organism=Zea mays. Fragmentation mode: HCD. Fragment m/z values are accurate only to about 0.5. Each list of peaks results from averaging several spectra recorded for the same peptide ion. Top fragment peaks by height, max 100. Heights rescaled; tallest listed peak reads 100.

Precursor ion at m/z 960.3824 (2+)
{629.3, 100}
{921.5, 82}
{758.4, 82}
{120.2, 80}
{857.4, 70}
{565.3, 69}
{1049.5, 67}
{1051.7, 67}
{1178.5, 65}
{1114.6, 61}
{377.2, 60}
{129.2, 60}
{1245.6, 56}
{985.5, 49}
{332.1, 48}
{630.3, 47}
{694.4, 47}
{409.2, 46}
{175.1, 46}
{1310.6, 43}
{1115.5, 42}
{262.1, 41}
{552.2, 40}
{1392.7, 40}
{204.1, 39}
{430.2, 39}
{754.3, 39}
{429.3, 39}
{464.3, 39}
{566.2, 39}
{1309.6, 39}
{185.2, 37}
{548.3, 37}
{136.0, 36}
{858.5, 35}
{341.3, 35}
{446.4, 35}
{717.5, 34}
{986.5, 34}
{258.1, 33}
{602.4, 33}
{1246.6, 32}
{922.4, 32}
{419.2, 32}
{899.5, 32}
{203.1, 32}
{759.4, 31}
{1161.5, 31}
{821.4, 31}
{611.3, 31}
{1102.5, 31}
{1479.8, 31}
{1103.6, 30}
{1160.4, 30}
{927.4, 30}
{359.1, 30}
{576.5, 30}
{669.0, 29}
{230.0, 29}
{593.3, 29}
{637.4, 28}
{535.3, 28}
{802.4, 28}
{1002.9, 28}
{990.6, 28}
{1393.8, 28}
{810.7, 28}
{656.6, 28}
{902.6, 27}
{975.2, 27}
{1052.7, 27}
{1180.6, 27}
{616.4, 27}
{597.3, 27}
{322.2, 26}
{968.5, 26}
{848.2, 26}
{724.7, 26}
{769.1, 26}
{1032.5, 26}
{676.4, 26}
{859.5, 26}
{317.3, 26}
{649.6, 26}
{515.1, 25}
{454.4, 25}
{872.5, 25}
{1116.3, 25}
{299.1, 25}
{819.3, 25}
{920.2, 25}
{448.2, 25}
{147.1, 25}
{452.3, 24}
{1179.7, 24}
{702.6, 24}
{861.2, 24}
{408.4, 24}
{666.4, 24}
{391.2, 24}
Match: FNDSFMEQYEGYSRM[Oxidation]
Est. probability: 0.99
Competing matches: none in contention
Mods: oxidation on M15 | Molecular formula: C83H114N20O29S2 | Matched intensity: 27% | Cleavages seen: 11 of 14 | Stretches of unproven order: F1-N2, G11-Y12, R14-M15
Assigned peaks: {"Y immonium": 136.0, "b2": 262.1, "y2": 322.2, "b3-18": 359.1, "b3": 377.2, "y3-18": 391.2, "y3": 409.2, "y7-18(2+)": 452.3, "b4": 464.3, "b5-18": 593.3, "b5": 611.3, "y5": 629.3, "y5+i": 630.3, "y6": 758.4, "y6+i": 759.4, "y7": 921.5, "y7+i": 922.4, "y8-17": 1032.5, "y8": 1049.5, "y9": 1178.5, "y9+i": 1179.7, "y10": 1309.6}